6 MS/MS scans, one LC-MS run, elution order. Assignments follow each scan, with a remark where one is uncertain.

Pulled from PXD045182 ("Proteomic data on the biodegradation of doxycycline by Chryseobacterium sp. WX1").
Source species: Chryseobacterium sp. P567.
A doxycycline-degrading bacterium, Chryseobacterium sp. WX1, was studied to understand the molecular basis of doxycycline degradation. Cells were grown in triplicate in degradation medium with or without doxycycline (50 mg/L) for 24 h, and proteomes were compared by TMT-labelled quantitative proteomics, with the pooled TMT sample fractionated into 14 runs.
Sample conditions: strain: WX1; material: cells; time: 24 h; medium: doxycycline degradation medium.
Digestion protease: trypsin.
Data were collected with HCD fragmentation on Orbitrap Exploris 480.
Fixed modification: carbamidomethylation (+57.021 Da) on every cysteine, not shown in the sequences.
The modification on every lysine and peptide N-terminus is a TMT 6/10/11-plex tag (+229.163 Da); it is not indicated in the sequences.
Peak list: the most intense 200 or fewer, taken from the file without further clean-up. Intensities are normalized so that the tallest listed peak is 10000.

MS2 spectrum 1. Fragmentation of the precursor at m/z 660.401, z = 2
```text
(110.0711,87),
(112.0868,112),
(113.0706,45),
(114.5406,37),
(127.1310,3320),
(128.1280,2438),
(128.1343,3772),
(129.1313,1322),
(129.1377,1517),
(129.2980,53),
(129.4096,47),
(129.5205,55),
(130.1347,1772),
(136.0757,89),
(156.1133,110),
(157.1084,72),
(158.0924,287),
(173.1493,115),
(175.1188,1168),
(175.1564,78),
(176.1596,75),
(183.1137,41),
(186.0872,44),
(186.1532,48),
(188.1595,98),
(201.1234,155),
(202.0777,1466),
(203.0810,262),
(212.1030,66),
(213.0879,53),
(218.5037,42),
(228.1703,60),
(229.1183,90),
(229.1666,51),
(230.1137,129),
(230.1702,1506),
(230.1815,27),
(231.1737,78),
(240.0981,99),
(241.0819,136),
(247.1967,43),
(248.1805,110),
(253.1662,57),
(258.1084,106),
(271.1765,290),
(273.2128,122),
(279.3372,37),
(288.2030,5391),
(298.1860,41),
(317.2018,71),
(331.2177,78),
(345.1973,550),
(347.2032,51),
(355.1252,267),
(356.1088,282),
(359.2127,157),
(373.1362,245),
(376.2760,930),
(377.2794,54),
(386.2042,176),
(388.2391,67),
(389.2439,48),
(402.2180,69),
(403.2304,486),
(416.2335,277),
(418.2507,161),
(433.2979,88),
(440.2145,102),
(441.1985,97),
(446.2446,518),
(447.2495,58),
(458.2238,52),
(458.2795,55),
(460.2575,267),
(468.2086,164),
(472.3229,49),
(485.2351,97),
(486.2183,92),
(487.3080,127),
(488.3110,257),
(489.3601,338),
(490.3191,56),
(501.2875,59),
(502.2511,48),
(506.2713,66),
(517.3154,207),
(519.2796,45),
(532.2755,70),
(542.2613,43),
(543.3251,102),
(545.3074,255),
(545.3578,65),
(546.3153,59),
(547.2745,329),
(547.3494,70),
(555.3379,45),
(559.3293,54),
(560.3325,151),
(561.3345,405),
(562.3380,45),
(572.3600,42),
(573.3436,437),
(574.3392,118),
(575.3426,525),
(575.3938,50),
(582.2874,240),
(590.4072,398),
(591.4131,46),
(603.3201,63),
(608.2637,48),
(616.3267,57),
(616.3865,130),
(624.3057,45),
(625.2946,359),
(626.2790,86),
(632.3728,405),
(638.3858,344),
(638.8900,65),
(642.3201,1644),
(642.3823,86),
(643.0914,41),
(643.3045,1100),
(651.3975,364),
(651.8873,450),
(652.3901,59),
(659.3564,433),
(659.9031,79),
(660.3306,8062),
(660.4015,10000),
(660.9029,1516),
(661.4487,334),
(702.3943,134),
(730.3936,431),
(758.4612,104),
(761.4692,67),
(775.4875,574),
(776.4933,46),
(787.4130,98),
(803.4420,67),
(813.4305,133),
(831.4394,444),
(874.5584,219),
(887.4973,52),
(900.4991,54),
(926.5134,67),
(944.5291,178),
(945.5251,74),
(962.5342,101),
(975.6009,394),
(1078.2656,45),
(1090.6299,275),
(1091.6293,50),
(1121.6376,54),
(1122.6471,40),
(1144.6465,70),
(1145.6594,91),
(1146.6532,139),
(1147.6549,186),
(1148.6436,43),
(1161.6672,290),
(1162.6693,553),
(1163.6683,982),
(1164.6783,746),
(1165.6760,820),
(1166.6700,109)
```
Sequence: DTVNATLK, 75%
Interpreted peaks: 660.4015: precursor++ | 128.1343: reporter | 127.1310: reporter | 128.1280: reporter | 130.1347: reporter | 129.1377: reporter | 660.9029: precursor++ isotope | 230.1702: tag ion | 129.1313: reporter | 376.2760: y1 | 775.4875: y5 | 345.1973: b1 | 446.2446: b2 | 651.8873: precursor-NH3++ | 831.4394: b6 | 730.3936: b5 | 590.4072: y3 | 975.6009: y7 | 651.3975: precursor-H2O++ | 489.3601: y2 | 488.3110: y7++ | 874.5584: y6 | 517.3154: a3 | 944.5291: b7 | 386.2042: internal TVNA | 418.2507: a2 | 702.3943: a5 | 813.4305: b6-H2O | 758.4612: y5-NH3 | 231.1737: tag ion isotope | 945.5251: b7 isotope | 317.2018: a1 | 926.5134: b7-H2O | 803.4420: a6 | 652.3901: precursor-NH3++ isotope | 447.2495: b2 isotope | 377.2794: y1 isotope | 591.4131: y3 isotope | 776.4933: y5 isotope

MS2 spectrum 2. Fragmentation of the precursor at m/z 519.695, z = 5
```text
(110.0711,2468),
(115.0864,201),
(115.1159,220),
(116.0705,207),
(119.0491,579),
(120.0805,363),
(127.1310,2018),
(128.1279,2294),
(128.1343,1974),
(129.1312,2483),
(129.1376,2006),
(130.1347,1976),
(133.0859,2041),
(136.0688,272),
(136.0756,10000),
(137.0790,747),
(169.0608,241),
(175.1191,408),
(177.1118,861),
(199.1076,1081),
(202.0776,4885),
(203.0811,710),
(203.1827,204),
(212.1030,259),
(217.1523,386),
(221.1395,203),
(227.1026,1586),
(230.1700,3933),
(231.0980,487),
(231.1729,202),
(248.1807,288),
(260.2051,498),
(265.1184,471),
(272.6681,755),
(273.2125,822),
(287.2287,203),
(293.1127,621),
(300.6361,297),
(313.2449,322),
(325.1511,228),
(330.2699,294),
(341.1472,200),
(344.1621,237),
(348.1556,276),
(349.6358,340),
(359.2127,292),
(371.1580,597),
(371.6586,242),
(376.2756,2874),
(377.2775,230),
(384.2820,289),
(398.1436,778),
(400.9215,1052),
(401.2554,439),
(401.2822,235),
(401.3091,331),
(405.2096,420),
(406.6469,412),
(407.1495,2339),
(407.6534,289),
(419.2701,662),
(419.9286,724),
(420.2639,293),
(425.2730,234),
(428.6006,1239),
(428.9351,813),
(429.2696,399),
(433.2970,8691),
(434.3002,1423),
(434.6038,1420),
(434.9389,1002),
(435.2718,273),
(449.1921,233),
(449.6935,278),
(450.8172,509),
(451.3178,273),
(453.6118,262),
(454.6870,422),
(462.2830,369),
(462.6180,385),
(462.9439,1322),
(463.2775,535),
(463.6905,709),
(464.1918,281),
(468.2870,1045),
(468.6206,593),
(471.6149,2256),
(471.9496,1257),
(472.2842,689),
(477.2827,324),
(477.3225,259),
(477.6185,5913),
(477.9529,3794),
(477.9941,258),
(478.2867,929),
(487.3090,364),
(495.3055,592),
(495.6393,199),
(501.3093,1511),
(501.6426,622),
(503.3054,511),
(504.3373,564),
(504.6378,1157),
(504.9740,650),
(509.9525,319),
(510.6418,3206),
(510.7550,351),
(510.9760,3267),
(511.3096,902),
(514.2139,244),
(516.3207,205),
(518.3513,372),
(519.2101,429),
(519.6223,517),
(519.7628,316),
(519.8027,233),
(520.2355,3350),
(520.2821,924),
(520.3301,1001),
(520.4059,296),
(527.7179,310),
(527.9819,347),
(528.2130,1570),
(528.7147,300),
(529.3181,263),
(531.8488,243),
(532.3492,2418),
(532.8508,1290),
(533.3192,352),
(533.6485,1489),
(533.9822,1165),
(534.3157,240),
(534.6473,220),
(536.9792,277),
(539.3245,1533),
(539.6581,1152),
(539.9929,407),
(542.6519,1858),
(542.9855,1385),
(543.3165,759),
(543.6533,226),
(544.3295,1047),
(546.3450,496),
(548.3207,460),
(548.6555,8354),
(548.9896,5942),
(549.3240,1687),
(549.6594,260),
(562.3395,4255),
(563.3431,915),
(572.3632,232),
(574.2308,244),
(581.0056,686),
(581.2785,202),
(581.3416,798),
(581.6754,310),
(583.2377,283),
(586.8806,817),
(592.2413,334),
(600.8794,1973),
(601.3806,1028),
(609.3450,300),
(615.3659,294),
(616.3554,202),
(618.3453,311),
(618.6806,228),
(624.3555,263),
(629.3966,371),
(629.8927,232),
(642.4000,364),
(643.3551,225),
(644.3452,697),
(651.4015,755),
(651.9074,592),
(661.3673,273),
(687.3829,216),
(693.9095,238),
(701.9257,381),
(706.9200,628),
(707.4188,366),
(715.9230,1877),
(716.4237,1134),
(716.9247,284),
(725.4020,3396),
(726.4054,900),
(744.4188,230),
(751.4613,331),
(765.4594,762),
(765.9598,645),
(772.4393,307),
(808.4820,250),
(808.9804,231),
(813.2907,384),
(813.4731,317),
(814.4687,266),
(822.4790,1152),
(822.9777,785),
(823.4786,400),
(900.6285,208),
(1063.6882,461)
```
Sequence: KLTVYHTEVNPEYEGK, 95%
PTMs: only the fixed ones
Interpreted peaks: 136.0756: imm. Y | 433.2970: y2 | 548.6555: b10+++ | 548.9896: b10+++ isotope | 477.6185: b8+++ | 562.3395: y3 | 230.1700: tag ion | 477.9529: b8+++ isotope | 725.4020: y4 | 510.9760: b9+++ isotope | 510.6418: b9+++ | 376.2756: y1 | 129.1312: reporter | 110.0711: imm. H | 532.3492: b5++ | 128.1279: reporter | 127.1310: reporter | 129.1376: reporter | 130.1347: reporter | 128.1343: reporter | 600.8794: b6++ | 715.9230: b8++ | 549.3240: b10+++ 2nd isotope | 227.1026: internal PE | 434.3002: y2 isotope | 434.6038: b7+++ | 532.8508: b5++ isotope | 822.4790: b10++ | 716.4237: b8++ isotope | 199.1076: internal PE-CO | 400.9215: b6+++ | 544.3295: y3-H2O | 601.3806: b6++ isotope | 434.9389: b7+++ isotope | 478.2867: b8+++ 2nd isotope | 563.3431: y3 isotope | 511.3096: b9+++ 2nd isotope | 726.4054: y4 isotope | 581.3416: b11+++ isotope | 822.9777: b10++ isotope | 765.4594: b9++ | 272.6681: y3-H2O++ | 651.4015: b7++ | 137.0790: imm. Y isotope | 581.0056: b11+++ | 765.9598: b9++ isotope | 706.9200: b8-H2O++ | 293.1127: internal EY | 651.9074: b7++ isotope | 450.8172: b4++ | 231.0980: internal TE | 265.1184: internal EY-CO | 1063.6882: b5 | 401.2554: b6+++ isotope | 519.2101: internal PEYE | 823.4786: b10++ 2nd isotope | 217.1523: y2++ | 707.4188: b8-H2O++ isotope | 642.4000: b7-H2O++ | 813.4731: b10-H2O++ | 581.6754: b11+++ 2nd isotope | 716.9247: b8++ 2nd isotope | 451.3178: b4++ isotope | 435.2718: b7+++ 2nd isotope | 549.6594: b10+++ 3rd isotope | 212.1030: internal NP | 401.2822: b3++ | 377.2775: y1 isotope | 900.6285: b4 | 231.1729: tag ion isotope | 341.1472: internal NPE

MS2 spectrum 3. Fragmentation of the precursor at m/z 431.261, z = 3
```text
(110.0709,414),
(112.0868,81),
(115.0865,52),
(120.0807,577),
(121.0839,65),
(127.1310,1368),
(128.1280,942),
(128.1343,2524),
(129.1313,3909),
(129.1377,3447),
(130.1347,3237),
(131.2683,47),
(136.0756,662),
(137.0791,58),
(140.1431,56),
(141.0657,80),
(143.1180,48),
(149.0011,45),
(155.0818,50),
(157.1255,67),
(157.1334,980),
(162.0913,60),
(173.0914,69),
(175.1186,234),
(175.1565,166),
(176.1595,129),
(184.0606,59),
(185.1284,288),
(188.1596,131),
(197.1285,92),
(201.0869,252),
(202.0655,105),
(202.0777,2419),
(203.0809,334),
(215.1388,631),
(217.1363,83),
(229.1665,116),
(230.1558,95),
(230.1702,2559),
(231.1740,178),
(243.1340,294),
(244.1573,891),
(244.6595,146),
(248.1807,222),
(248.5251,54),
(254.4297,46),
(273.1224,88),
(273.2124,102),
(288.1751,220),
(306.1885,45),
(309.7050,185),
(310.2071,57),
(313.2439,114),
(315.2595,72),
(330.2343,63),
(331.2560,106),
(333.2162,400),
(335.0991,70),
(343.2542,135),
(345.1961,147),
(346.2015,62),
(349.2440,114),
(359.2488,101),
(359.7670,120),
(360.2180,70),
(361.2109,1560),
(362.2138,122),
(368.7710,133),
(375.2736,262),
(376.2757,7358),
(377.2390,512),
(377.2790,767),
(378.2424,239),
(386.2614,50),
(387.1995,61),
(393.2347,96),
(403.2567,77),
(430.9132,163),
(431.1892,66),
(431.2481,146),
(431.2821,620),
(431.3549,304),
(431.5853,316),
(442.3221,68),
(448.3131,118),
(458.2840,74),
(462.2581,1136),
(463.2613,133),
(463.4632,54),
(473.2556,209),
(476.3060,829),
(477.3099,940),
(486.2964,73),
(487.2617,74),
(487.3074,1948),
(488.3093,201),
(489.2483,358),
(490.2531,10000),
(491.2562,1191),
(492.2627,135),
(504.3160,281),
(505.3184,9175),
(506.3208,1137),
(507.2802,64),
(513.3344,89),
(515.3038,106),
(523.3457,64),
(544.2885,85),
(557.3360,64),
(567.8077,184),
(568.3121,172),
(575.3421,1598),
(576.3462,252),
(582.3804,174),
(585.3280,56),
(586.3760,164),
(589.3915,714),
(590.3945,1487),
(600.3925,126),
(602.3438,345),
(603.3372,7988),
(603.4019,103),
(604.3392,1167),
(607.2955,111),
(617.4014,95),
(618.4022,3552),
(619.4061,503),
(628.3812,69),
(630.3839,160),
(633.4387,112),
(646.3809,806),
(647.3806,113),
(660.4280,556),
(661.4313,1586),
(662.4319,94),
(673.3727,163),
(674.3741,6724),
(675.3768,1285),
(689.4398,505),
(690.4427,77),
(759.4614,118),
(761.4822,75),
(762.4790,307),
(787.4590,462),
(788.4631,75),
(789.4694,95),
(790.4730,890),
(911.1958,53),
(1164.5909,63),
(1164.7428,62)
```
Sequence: MELALEK, 90%
PTMs: only the fixed ones
Interpreted peaks: 490.2531: b2 | 505.3184: y2 | 603.3372: b3 | 376.2757: y1 | 674.3741: b4 | 129.1313: reporter | 618.4022: y3 | 129.1377: reporter | 130.1347: reporter | 230.1702: tag ion | 128.1343: reporter | 487.3074: y2-H2O | 575.3421: a3 | 361.2109: b1 | 127.1310: reporter | 675.3768: b4 isotope | 491.2562: b2 isotope | 604.3392: b3 isotope | 506.3208: y2 isotope | 462.2581: a2 | 157.1334: internal LA-CO | 128.1280: reporter | 244.1573: y2-H2O++ | 646.3809: a4 | 377.2790: y1 isotope | 215.1388: internal EL-CO | 689.4398: y4 | 619.4061: y3 isotope | 787.4590: b5 | 333.2162: a1 | 243.1340: internal EL | 185.1284: internal LA | 576.3462: a3 isotope | 488.3093: y2-H2O isotope | 309.7050: y3++ | 231.1740: tag ion isotope | 244.6595: y2-H2O++ isotope | 492.2627: b2 2nd isotope | 463.2613: a2 isotope | 600.3925: y3-H2O | 362.2138: b1 isotope | 759.4614: a5 | 647.3806: a4 isotope | 359.2488: y1-NH3 | 690.4427: y4 isotope | 788.4631: b5 isotope | 310.2071: y3++ isotope | 585.3280: b3-H2O

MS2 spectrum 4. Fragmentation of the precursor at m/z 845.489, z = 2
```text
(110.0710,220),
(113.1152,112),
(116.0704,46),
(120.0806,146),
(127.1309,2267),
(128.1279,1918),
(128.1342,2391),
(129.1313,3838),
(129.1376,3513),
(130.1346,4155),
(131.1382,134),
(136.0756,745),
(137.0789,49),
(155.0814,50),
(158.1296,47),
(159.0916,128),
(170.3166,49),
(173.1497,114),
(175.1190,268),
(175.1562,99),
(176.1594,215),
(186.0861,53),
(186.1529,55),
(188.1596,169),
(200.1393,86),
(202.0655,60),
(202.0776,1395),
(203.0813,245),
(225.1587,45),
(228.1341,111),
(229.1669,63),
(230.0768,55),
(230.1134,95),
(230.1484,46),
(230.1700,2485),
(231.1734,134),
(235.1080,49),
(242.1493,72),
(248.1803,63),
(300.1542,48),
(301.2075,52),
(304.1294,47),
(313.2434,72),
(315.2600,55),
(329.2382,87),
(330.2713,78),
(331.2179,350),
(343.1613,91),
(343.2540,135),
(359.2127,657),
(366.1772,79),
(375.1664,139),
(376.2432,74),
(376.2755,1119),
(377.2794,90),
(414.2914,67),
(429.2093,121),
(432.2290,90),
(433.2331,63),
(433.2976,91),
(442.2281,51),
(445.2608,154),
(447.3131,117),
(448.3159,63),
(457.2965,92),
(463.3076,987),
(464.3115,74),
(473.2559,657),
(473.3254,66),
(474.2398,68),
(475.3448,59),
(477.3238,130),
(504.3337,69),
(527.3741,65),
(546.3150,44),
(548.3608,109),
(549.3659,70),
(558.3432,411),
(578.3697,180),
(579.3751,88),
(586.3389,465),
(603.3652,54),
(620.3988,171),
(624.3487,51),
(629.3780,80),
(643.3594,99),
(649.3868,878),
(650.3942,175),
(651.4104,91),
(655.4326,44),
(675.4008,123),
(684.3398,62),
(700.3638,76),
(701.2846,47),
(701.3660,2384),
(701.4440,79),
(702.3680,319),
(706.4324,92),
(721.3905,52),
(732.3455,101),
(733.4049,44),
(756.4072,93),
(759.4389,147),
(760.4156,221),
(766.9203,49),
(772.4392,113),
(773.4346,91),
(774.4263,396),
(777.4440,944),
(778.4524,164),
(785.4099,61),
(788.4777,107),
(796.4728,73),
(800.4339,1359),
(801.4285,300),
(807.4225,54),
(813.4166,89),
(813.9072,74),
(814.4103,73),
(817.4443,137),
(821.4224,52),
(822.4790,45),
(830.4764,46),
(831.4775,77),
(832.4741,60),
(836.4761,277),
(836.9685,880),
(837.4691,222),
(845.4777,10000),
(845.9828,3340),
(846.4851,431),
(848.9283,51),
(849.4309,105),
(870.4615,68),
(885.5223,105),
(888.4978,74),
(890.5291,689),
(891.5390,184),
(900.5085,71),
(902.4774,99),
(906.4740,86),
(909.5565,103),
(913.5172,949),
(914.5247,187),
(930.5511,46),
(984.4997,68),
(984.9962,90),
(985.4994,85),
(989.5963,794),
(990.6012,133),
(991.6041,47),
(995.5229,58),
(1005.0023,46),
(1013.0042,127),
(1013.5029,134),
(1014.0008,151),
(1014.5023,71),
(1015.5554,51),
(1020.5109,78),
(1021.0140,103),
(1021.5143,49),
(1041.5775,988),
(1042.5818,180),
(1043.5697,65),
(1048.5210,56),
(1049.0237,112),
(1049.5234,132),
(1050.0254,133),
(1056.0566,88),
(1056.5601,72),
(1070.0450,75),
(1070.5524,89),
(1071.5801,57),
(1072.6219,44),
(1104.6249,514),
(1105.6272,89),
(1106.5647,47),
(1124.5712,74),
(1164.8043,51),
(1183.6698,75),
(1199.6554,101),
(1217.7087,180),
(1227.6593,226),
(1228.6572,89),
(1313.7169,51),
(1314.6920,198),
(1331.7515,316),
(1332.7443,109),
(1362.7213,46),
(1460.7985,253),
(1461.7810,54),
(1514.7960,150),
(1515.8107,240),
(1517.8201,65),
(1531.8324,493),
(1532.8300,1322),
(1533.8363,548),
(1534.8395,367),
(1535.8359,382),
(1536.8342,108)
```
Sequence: no confident match

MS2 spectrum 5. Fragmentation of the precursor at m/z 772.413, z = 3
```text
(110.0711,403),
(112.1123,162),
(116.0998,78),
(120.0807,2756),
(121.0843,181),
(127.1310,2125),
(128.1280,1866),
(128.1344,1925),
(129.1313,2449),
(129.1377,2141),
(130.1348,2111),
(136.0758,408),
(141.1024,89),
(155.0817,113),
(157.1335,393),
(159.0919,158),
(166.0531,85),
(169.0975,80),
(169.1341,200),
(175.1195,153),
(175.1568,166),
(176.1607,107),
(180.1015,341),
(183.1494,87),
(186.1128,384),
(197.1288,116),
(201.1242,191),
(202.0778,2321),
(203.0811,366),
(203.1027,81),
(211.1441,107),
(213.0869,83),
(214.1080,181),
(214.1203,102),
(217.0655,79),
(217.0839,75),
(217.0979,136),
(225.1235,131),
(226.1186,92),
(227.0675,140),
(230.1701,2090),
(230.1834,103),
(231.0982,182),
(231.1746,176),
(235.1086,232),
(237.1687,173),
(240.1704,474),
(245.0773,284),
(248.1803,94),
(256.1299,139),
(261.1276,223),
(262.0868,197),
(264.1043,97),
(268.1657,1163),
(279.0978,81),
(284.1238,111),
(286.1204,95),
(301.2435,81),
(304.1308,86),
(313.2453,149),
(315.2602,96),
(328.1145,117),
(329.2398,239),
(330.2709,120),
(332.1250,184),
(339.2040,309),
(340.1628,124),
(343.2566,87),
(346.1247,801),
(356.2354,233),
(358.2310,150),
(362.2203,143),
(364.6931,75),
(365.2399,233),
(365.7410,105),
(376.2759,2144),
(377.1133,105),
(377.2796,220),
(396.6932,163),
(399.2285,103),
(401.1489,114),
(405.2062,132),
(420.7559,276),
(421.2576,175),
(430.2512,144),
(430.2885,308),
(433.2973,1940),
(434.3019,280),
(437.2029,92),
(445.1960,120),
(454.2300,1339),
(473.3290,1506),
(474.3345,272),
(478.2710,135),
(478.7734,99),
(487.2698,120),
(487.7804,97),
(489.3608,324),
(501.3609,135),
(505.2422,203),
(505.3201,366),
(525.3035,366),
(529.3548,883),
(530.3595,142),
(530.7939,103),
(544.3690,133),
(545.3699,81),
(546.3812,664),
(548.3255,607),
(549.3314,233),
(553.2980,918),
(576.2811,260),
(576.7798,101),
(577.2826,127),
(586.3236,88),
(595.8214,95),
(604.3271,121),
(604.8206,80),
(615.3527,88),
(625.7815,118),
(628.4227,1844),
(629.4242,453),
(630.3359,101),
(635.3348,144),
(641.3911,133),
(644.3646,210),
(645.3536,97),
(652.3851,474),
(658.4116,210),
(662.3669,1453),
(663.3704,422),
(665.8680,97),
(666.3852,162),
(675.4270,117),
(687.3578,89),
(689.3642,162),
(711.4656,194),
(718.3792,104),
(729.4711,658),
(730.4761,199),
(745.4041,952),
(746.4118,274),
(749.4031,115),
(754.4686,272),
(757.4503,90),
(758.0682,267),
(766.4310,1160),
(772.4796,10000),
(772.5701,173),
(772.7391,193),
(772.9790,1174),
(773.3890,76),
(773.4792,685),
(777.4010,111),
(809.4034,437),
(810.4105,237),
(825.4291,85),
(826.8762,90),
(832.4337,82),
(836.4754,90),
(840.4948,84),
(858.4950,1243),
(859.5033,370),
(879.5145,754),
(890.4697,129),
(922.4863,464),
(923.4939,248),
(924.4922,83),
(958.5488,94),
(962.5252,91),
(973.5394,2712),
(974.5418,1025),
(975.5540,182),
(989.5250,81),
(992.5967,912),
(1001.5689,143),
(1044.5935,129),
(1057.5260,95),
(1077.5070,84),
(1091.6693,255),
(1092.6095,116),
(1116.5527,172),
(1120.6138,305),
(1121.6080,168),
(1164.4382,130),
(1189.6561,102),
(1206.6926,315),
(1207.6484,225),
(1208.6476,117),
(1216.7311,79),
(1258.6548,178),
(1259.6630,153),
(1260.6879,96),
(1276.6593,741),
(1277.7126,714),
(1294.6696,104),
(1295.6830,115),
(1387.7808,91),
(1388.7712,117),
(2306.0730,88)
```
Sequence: VTVVTEDFSSVLM[Oxidation]NDGK, 99%
PTMs: oxidation on M13
Interpreted peaks: 120.0807: imm. F | 973.5394: b7 | 129.1313: reporter | 376.2759: y1 | 129.1377: reporter | 127.1310: reporter | 130.1348: reporter | 230.1701: tag ion | 433.2973: y2 | 128.1344: reporter | 128.1280: reporter | 628.4227: b4 | 662.3669: y4 | 974.5418: b7 isotope | 745.4041: y5-CH4SO | 529.3548: b3 | 346.1247: internal TED | 1276.6593: b10-H2O | 729.4711: b5 | 548.3255: y3 | 922.4863: y6 | 629.4242: b4 isotope | 809.4034: y5 | 663.3704: y4 isotope | 430.2885: b2 | 1120.6138: b8 | 434.3019: y2 isotope | 746.4118: y5-CH4SO isotope | 923.4939: y6 isotope | 329.2398: b1 | 810.4105: y5 isotope | 549.3314: y3 isotope | 1207.6484: b9 | 377.2796: y1 isotope | 730.4761: b5 isotope | 711.4656: b5-H2O | 975.5540: b7 2nd isotope | 121.0843: imm. F isotope | 231.1746: tag ion isotope | 1121.6080: b8 isotope | 396.6932: y5-NH3++ | 530.3595: b3 isotope | 501.3609: a3 | 405.2062: y5++ | 1044.5935: y8-CH4SO | 445.1960: internal VTED | 328.1145: internal TED-H2O | 1208.6476: b9 isotope | 1092.6095: a8 | 1295.6830: b10 isotope | 377.1133: internal M[Oxidation]ND | 1294.6696: b10 | 924.4922: y6 2nd isotope | 301.2435: a1

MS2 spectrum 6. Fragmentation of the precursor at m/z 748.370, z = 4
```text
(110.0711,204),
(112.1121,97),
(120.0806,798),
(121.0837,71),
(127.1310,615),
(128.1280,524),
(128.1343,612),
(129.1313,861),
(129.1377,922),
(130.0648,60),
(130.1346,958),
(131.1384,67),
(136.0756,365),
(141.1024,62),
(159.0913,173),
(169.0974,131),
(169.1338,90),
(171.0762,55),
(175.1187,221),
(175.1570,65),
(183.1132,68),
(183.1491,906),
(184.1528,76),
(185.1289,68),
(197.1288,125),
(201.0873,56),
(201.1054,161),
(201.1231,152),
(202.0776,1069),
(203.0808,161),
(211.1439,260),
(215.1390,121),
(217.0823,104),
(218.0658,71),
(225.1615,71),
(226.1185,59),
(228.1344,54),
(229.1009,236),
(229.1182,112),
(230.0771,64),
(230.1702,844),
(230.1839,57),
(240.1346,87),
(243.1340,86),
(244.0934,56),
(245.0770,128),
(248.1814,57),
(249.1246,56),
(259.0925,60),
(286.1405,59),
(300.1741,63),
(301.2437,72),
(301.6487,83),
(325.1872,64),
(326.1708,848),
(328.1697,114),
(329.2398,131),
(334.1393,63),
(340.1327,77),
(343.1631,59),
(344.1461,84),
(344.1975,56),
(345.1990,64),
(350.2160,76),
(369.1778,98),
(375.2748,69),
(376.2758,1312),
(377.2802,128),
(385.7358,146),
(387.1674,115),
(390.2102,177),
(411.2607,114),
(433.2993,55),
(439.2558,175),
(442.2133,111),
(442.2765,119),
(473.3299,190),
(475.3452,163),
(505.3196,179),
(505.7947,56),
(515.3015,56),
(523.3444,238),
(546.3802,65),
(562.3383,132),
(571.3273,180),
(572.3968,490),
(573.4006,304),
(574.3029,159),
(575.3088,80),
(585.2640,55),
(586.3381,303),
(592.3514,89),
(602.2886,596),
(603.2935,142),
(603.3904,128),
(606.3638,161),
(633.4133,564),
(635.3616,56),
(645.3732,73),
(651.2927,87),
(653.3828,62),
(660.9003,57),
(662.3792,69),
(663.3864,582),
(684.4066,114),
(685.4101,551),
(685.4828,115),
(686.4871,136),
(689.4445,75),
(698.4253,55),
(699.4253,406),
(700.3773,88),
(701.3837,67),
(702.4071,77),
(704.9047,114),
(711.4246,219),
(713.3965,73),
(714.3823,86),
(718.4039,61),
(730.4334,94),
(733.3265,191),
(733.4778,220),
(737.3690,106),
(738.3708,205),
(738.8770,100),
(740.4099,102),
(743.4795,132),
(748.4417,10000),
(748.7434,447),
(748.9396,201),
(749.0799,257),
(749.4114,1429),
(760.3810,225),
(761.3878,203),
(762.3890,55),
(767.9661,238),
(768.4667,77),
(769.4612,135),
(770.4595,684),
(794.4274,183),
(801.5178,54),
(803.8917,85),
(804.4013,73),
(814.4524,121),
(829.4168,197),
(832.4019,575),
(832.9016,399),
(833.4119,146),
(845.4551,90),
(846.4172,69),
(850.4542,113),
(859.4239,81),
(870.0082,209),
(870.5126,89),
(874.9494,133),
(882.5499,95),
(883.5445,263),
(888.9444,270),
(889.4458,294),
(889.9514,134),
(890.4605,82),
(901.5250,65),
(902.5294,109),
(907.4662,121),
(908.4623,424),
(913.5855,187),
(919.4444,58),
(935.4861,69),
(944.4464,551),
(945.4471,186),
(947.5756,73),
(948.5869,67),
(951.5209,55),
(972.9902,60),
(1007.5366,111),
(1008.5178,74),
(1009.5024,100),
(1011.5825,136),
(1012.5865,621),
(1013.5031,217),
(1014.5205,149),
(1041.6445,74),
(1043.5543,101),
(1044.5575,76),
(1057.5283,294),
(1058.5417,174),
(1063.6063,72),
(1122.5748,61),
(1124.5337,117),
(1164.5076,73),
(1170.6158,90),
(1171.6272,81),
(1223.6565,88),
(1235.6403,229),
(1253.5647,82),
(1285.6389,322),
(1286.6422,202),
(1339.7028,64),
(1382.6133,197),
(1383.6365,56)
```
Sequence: FSGTDLYPLHDMGIPAAELMPDSQR, 90%
PTMs: only the fixed ones
Interpreted peaks: 130.1346: reporter | 129.1377: reporter | 129.1313: reporter | 230.1702: tag ion | 120.0806: imm. F | 127.1310: reporter | 128.1343: reporter | 602.2886: y5 | 832.4019: b13++ | 128.1280: reporter | 832.9016: b13++ isotope | 136.0756: imm. Y | 889.4458: b14++ isotope | 888.9444: b14++ | 175.1187: y1 | 1013.5031: b7 | 738.3708: b11++ | 110.0711: imm. H | 733.3265: y6 | 390.2102: y3 | 603.2935: y5 isotope | 889.9514: b14++ 2nd isotope | 850.4542: b6 | 737.3690: b5 | 738.8770: b11++ isotope | 1223.6565: b9 | 803.8917: b12++ | 301.6487: y5++ | 890.4605: b14++ 3rd isotope | 1008.5178: b17++ | 121.0837: imm. F isotope | 846.4172: y7 | 131.1384: reporter | 972.9902: b16++ | 585.2640: y5-NH3